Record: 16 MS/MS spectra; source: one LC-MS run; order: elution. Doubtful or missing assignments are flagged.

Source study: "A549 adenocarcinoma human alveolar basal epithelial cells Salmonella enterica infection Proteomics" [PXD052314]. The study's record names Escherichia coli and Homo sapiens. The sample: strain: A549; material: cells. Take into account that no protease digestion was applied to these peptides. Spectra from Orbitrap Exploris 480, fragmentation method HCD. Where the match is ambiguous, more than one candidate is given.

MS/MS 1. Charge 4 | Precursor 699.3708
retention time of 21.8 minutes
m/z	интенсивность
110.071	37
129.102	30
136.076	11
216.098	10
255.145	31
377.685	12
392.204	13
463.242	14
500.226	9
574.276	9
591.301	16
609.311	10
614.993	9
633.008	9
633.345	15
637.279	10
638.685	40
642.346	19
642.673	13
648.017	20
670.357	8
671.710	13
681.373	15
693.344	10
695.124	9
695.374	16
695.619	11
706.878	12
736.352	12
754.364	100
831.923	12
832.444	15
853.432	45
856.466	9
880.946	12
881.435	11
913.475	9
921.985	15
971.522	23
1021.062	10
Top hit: (+42.01)-SGIKKQKTENQQKSTNVVYQAHHV, strong
PTMs: acetylation on the N-terminus
Intensity explained: 60%
Backbone bonds with an ion: 9 of 23
Protein: Bifunctional 3'-phosphoadenosine 5'-phosphosulfate synthase 2 (PAPSS2, O95340)
Measured neutral mass: 2793.454 Da
Order not fixed by the main ion series: S1-I3, K4-Q12, K13-N16, H23-V24
What each peak is: imm H (110.071); imm Y (136.076); TN internal (216.098); y_2 (255.145); y_6^2 (377.685); y_3 (392.204); y_4 (463.242); YQAH internal (500.226); y_5-17 (574.276); y_5 (591.301); b_16^3 (614.993); b_17^3 (648.017); b_12^2 (706.878); y_6 (754.364); y_21^3 (832.444); y_7 (853.432); b_16-17^2 (913.475); b_16^2 (921.985); b_17^2 (971.522); b_18^2 (1021.062)

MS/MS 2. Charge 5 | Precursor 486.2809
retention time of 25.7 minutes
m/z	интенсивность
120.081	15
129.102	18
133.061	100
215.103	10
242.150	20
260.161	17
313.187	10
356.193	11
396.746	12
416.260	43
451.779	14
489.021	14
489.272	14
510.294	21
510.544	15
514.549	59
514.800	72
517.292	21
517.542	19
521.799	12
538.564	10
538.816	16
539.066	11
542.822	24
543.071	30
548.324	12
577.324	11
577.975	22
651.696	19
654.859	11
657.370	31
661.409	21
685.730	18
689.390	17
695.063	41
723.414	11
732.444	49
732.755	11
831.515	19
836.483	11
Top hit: LREKHKIMHRDVKPSNILVN, strong
PTMs: none
Intensity explained: 25%
Backbone bonds with an ion: 6 of 19
Protein: Dual specificity mitogen-activated protein kinase kinase 1 (MAP2K1, Q02750)
Measured neutral mass: 2426.368 Da
Order not fixed by the main ion series: L1-K6, I7-K13, P14-N16
What each peak is: y_1 (133.061); y_2-17 (215.103); KPS internal (313.187); b_6^2 (396.746); b_16^3 (657.370); b_17^3 (695.063); b_18^3 (732.755); b_13^2 (836.483)

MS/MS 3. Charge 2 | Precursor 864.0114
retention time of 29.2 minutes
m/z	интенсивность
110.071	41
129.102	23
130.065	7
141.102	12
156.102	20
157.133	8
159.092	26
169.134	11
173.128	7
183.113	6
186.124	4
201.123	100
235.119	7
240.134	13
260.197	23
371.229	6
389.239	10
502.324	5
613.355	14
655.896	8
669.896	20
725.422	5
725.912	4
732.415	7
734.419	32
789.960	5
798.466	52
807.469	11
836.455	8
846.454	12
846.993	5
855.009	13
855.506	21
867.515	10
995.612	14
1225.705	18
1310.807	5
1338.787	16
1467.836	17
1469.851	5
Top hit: AIGKARQAAKTEIEKL, strong
PTMs: none
Intensity explained: 47%
Backbone bonds with an ion: 6 of 15
Protein: Proteasome subunit alpha type-3 (PSMA3, P25788)
Measured neutral mass: 1726.008 Da
Order not fixed by the main ion series: A1-A9, T11-E12
What each peak is: a_2 (157.133); GK internal (186.124); y_2 (260.197); y_3-18 (371.229); y_3 (389.239); y_4 (502.324); b_12^2 (613.355); b_13^2 (669.896); b_14-17^2 (725.912); y_6 (732.415); b_14^2 (734.419); b_15-17^2 (789.960); b_15^2 (798.466); precursor-18^2 (855.009); precursor-17^2 (855.506); b_9 (867.515); b_10 (995.612); b_12 (1225.705); b_13 (1338.787); b_14 (1467.836)

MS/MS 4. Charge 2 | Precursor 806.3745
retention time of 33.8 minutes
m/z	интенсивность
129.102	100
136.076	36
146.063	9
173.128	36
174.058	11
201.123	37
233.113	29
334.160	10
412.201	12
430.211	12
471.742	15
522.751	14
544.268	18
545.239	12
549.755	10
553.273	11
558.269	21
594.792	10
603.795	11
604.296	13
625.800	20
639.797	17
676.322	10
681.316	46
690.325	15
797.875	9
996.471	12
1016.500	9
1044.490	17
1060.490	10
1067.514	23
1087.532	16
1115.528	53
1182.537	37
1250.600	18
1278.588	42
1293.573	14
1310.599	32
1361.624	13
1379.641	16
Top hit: (+42.01)-MKQDASRNAAYTVD, very strong
PTMs: acetylation on the N-terminus
Intensity explained: 74%
Backbone bonds with an ion: 9 of 13
Protein: Nucleoporin Nup37 (NUP37, Q8NFH4)
Measured neutral mass: 1610.734 Da
Order not fixed by the main ion series: S6-A9, V13-D14
What each peak is: imm Y (136.076); a_1 (146.063); TV-28 internal (173.128); b_1 (174.058); TV internal (201.123); y_2 (233.113); y_3 (334.160); b_3-18 (412.201); b_3 (430.211); b_9^2 (522.751); b_4 (545.239); b_10-17^2 (549.755); b_10^2 (558.269); b_11^2 (639.797); b_12-18^2 (681.316); b_12^2 (690.325); y_9 (996.471); a_9 (1016.500); b_9 (1044.490); y_10 (1067.514); a_10 (1087.532); b_10 (1115.528); y_11 (1182.537); a_11 (1250.600); b_11 (1278.588); y_12-17 (1293.573); y_12 (1310.599); b_12-18 (1361.624); b_12 (1379.641)

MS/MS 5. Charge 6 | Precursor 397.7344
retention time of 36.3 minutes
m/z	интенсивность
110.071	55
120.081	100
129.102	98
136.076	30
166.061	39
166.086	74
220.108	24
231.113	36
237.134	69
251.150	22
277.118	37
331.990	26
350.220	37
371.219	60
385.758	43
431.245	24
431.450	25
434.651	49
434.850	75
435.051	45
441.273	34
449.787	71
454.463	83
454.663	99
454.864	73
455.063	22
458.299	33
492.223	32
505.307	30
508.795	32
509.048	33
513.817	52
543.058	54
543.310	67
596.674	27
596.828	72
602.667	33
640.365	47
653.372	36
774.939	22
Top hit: IVHIIEKDKITTRTLKARMD, strong
PTMs: none
Intensity explained: 17%
Backbone bonds with an ion: 7 of 19
Protein: Proteasome subunit beta type-3 (PSMB3, P49720)
Measured neutral mass: 2380.363 Da
Order not fixed by the main ion series: I1-H3, E6-K7, D8-K9, T11-K16, A17-D20
What each peak is: imm H (110.071); b_3 (350.220); y_4 (492.223); y_10^2 (596.828); y_15^3 (602.667); y_16^3 (640.365); y_11^2 (653.372); y_13^2 (774.939)

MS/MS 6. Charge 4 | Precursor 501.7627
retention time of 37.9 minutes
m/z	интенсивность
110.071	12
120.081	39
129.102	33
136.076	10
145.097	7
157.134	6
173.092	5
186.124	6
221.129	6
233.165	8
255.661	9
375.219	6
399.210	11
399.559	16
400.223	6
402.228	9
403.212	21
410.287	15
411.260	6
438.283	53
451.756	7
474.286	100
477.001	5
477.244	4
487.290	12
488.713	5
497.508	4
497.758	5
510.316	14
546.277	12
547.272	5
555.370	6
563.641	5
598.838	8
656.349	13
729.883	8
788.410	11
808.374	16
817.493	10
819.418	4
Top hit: NRQFFDERWSKHRVV, strong
PTMs: none
Intensity explained: 31%
Backbone bonds with an ion: 5 of 14
Protein: Cytoplasmic dynein 1 intermediate chain 2 (DYNC1I2, Q13409)
Measured neutral mass: 2003.022 Da
Order not fixed by the main ion series: N1-Q3, E7-K11, H12-V15
What each peak is: imm H (110.071); imm F (120.081); y_4^2 (255.661); b_3 (399.210); y_9^3 (399.559); precursor-17^4 (497.508); precursor-17^4 M+1 (497.758); y_4 (510.316); b_4 (546.277); y_9^2 (598.838); y_10^2 (656.349); y_11^2 (729.883); b_6 (808.374)

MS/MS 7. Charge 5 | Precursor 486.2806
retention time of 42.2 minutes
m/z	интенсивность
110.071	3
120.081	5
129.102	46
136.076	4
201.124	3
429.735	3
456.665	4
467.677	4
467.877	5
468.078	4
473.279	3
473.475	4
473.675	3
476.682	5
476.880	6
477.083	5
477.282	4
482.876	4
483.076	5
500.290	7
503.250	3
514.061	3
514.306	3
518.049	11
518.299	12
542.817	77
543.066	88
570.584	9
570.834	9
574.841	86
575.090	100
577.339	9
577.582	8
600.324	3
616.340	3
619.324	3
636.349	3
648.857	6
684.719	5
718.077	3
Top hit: MKVFVTRRIPAEGRVALARAAD, weak
Measured neutral mass: 2426.367 Da
What each peak is: imm F (120.081); precursor-17^5 (482.876); precursor-17^5 M+1 (483.076); y_10^2 (500.290); y_5 (503.250); y_12^2 (600.324); y_6 (616.340); y_13^2 (648.857)

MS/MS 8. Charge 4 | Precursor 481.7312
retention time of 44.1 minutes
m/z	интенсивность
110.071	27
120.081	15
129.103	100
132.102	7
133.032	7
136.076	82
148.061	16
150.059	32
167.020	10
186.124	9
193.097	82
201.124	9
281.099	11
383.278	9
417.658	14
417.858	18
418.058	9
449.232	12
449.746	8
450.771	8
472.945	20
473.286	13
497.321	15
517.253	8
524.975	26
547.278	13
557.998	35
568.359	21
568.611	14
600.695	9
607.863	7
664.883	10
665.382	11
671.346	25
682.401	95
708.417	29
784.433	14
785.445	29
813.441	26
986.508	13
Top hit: GYSNRVVDLMAHM(+15.99)ASKE, very weak; or GYSNRVVDLM(+15.99)AHMASKE, very weak
The doubt is over which residue is modified.
Measured neutral mass: 1922.896 Da
What each peak is, taking the likeliest candidate: imm H (110.071); imm Y (136.076); y_1 (148.061); a_2 (193.097); y_9^2 (517.253); y_15^3 (568.611); b_9-18 (986.508)

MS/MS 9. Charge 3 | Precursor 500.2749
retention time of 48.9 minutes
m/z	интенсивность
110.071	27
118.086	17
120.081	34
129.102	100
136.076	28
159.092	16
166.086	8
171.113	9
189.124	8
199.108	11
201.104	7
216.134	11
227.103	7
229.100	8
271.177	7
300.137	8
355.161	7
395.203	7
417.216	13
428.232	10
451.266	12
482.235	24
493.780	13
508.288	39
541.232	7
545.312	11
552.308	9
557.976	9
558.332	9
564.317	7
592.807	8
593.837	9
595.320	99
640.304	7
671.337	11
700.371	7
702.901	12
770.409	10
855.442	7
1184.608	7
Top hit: VSKPEQWVKPMAV, strong
PTMs: none
Intensity explained: 16%
Backbone bonds with an ion: 7 of 12
Measured neutral mass: 1497.803 Da
Order not fixed by the main ion series: S2-K3, P4-W7, P10-M11
What each peak is: y_1 (118.086); imm W (159.092); y_2-18 (171.113); y_2 (189.124); y_4 (417.216); y_5 (545.312); y_10^2 (592.807); y_12^2 (700.371); b_7 (855.442); y_10 (1184.608)

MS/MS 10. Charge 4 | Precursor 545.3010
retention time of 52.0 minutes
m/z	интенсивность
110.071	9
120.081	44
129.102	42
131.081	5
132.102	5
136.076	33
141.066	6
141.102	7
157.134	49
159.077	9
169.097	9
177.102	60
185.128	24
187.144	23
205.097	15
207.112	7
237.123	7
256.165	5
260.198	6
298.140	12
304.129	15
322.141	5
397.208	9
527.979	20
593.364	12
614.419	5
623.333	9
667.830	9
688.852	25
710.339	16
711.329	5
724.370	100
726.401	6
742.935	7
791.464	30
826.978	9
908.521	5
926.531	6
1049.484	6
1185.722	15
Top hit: GFGTYAPAEVPKSKALEATKL, strong
PTMs: none
Intensity explained: 44%
Backbone bonds with an ion: 8 of 20
Protein: Aldo-keto reductase family 1 member C1 (AKR1C1, Q04828)
Measured neutral mass: 2177.175 Da
Order not fixed by the main ion series: G1-F2, G3-T4, A8-V10, P11-T19
What each peak is: imm F (120.081); y_1 (132.102); imm Y (136.076); a_2 (177.102); b_2 (205.097); y_2 (260.198); PAE internal (298.140); GTY-18 internal (304.129); GTY internal (322.141); PAEV internal (397.208); y_15^3 (527.979); y_11^2 (593.364); y_14^2 (742.935); y_15^2 (791.464); y_16^2 (826.978); y_17^2 (908.521); y_11 (1185.722)

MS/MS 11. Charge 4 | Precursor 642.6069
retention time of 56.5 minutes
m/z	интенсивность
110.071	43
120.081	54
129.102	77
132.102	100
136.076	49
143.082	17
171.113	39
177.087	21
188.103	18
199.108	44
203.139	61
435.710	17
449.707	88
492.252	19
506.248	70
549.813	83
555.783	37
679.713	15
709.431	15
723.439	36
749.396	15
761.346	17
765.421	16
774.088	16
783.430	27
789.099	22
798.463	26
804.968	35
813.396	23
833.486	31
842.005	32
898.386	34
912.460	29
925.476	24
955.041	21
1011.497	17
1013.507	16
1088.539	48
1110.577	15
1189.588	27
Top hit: NTILRHLGRTLGLYGKDQQEAAL, strong
PTMs: none
Intensity explained: 32%
Backbone bonds with an ion: 8 of 22
Protein: Glutathione S-transferase P (GSTP1, P09211)
Measured neutral mass: 2566.398 Da
Order not fixed by the main ion series: N1-L13, K16-D17, Q19-E20
What each peak is: imm H (110.071); y_1 (132.102); imm Y (136.076); a_2 (188.103); y_2 (203.139); b_18^3 (679.713); b_13^2 (723.439); b_20^3 (765.421); b_21^3 (789.099); b_14^2 (804.968); b_15^2 (833.486); b_17^2 (955.041)

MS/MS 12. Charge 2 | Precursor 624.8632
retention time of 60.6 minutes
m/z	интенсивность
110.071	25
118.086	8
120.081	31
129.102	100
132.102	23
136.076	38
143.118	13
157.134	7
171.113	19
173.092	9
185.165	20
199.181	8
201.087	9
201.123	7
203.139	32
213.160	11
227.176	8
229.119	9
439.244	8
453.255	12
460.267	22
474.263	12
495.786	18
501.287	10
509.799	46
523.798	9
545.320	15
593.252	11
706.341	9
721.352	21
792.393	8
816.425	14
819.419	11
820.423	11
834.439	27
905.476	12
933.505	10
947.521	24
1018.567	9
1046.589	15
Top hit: KGDYEKILVAL, very strong
PTMs: none
Intensity explained: 32%
Backbone bonds with an ion: 6 of 10
Protein: Annexin A1 (ANXA1, P04083)
Measured neutral mass: 1247.712 Da
Order not fixed by the main ion series: K1-E5
What each peak is: y_1 (132.102); imm Y (136.076); y_2 (203.139); b_8^2 (474.263); b_9^2 (523.798); b_5 (593.252); b_6 (721.352); b_7-18 (816.425); b_7 (834.439); b_8 (947.521); b_9 (1046.589)

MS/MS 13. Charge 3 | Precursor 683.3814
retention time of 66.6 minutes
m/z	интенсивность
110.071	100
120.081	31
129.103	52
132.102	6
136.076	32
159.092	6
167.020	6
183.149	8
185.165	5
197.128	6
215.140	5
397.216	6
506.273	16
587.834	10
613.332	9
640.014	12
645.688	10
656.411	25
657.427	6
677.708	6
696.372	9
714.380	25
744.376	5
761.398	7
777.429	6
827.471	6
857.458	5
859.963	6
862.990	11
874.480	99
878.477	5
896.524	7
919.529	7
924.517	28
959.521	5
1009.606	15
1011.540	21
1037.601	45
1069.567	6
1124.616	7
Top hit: REVVETPLLHPERFVNL, strong
PTMs: none
Intensity explained: 66%
Backbone bonds with an ion: 7 of 16
Protein: 26S proteasome regulatory subunit 7 (PSMC2, P35998)
Measured neutral mass: 2047.122 Da
Order not fixed by the main ion series: R1-E5, P7-L8, E12-N16
What each peak is: imm H (110.071); imm F (120.081); y_1 (132.102); b_7-18^2 (397.216); y_8^2 (506.273); b_10^2 (587.834); b_5 (613.332); precursor-17^3 (677.708); b_6-18 (696.372); b_6 (714.380); y_6 (777.429); y_7-17 (857.458); y_7 (874.480); a_8 (896.524); b_8 (924.517); a_9 (1009.606); y_8 (1011.540); b_9 (1037.601); y_9 (1124.616)

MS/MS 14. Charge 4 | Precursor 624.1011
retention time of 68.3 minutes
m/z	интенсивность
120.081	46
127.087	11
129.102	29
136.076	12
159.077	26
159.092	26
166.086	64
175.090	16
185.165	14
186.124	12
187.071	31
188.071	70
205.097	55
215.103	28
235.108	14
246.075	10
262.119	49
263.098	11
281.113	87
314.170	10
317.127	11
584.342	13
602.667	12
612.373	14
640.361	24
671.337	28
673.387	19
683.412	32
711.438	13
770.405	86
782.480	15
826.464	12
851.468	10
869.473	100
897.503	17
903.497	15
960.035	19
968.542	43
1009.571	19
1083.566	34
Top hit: AMNVGKARGFFKKGDVVIVLTGW, strong
PTMs: none
Intensity explained: 28%
Backbone bonds with an ion: 6 of 22
Protein: Pyruvate kinase PKM (PKM, P14618)
Measured neutral mass: 2492.375 Da
Order not fixed by the main ion series: A1-N3, V4-V17, L20-T21
What each peak is: imm F (120.081); imm W (159.092); a_2 (175.090); y_1 (205.097); y_2 (262.119); DVV internal (314.170); b_3 (317.127); b_17^3 (602.667); b_18^3 (640.361); b_19^3 (673.387); b_17^2 (903.497); b_18^2 (960.035); b_19^2 (1009.571)

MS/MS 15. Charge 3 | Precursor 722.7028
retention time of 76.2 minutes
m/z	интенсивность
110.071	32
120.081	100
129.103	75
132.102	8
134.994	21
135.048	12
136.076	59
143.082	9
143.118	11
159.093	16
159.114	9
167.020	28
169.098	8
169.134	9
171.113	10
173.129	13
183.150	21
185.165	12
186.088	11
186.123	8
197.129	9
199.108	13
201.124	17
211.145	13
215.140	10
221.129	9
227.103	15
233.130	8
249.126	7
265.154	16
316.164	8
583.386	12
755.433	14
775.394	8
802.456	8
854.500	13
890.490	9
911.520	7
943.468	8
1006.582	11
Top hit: KEILVGDVGQTVDDPYATFV, strong
PTMs: none
Intensity explained: 33%
Backbone bonds with an ion: 5 of 19
Protein: Cofilin-1 (CFL1, P23528)
Measured neutral mass: 2165.087 Da
Order not fixed by the main ion series: K1-V5, G6-D7, Q10-T18, F19-V20
What each peak is: imm F (120.081); imm Y (136.076); y_2 (265.154); b_5 (583.386); b_7 (755.433); b_15-17^2 (775.394); b_8 (854.500); b_9 (911.520)

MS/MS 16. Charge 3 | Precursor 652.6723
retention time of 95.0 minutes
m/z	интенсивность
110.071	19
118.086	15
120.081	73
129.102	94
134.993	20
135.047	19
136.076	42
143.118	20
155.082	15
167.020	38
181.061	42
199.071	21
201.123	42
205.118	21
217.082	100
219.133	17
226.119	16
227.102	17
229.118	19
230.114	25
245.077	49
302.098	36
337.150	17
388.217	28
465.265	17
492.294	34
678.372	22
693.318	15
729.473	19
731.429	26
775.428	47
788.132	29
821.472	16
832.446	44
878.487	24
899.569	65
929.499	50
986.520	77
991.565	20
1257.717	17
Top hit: (+42.01)-TTQQIDLQGPGPWGFRL, strong
PTMs: acetylation on the N-terminus
Intensity explained: 30%
Backbone bonds with an ion: 6 of 16
Protein: PDZ and LIM domain protein 1 (PDLIM1, O00151)
Measured neutral mass: 1954.995 Da
Order not fixed by the main ion series: T1-Q8, G14-L17
What each peak is: imm F (120.081); b_2-18 (227.102); y_6^2 (388.217); y_4 (492.294); y_5 (678.372); y_6 (775.428); y_7 (832.446); y_8 (929.499); y_9 (986.520)